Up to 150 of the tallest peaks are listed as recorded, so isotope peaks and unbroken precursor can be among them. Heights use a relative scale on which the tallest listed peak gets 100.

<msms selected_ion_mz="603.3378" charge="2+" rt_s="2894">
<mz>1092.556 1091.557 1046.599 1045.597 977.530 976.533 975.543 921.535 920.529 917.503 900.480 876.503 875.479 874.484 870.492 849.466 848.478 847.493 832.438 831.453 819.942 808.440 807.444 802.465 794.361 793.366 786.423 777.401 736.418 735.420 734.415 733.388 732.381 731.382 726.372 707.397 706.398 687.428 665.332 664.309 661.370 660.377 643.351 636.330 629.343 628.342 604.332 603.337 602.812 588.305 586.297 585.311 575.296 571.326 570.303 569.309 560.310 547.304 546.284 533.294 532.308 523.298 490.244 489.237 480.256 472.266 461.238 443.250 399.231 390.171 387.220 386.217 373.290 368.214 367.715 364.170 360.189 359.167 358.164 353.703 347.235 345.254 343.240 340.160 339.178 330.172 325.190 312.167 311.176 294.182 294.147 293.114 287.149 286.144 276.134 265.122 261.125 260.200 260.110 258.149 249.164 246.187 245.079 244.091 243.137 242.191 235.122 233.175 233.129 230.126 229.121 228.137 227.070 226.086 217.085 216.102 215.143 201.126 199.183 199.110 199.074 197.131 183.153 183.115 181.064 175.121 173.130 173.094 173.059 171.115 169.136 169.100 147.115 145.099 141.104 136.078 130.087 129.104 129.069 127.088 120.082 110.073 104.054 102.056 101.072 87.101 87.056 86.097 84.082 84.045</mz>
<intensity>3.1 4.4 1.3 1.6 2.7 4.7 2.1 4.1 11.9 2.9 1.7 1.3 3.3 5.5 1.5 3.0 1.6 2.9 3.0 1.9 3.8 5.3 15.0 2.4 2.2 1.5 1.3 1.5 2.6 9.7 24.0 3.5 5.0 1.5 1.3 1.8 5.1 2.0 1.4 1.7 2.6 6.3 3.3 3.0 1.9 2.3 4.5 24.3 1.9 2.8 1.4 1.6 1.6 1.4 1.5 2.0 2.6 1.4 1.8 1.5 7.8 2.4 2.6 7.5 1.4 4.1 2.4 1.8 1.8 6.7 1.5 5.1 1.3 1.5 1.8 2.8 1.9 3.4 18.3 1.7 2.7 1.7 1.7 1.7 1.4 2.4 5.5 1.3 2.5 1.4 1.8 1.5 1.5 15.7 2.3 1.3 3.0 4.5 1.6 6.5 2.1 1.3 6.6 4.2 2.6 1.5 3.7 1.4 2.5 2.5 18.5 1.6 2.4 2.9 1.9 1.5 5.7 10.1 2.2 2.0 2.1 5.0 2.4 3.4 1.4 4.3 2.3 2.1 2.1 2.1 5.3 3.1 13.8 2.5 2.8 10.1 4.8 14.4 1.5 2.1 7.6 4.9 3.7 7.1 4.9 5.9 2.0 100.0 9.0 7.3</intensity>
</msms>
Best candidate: DGIIFQGQSLK
P(correct): 0.99
Mods: none
Formula: C54H88N14O17
Theoretical neutral mass: 1204.6452 Da
Backbone bonds with an ion: 9 of 10
Measured neutral mass: 1204.661 Da
Cleavage: one end was not made by the enzyme
Stretches of unproven order: D1-G2
Fragment ions: 84.045 Imm-Q-NH3 | 84.082 Imm-K-NH3 | 86.097 Imm-L/I | 87.101 Imm-L/I isotope | 101.072 Imm-Q | 120.082 Imm-F | 129.104 y1-H2O | 130.087 y1-NH3 | 147.115 y1 | 173.059 b2 | 242.191 y2-H2O | 258.149 a3 | 260.200 y2 | 286.144 b3 | 287.149 b3 isotope | 347.235 y3 | 399.231 b4 | 532.308 y5 | 603.337 parent++ | 643.351 y6-NH3 | 660.377 y6 | 731.382 b7 | 807.444 y7 | 808.440 y7 isotope | 920.529 y8 | 921.535 y8 isotope

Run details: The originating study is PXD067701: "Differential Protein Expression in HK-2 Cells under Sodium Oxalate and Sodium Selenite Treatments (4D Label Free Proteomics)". organism=Homo sapiens. Sample conditions: strain: HK-2; material: cells; treatment: sodium oxalate. Protease for the digest: trypsin. MS instrument: Q Exactive | fragmentation: HCD.